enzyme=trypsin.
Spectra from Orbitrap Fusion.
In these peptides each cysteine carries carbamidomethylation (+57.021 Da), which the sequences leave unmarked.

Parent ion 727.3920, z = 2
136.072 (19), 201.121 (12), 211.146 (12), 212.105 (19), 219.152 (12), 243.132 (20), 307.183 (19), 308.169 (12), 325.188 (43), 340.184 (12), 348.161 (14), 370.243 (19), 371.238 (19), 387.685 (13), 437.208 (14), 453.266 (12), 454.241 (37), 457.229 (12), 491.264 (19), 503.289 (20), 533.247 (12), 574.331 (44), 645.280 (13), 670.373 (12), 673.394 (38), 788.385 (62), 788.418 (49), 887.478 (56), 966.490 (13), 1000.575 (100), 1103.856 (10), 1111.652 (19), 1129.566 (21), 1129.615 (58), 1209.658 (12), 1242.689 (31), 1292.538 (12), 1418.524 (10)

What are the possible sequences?
NPLELVDVADQLK
Conf.: almost certain, 99%

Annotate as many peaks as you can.
m/z 211.146: int(PL)
m/z 212.105: b2
m/z 325.188: b3
m/z 437.208: b4-NH3
m/z 457.229: int(ELVD)
m/z 503.289: y4
m/z 574.331: y5
m/z 670.373: y12++
m/z 673.394: y6
m/z 788.418: y7
m/z 887.478: y8
m/z 1000.575: y9
m/z 1129.615: y10
m/z 1242.689: y11

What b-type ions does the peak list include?
b2 and b3.

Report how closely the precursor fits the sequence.
m/z (calc) = 727.3985; error = -8.9 ppm.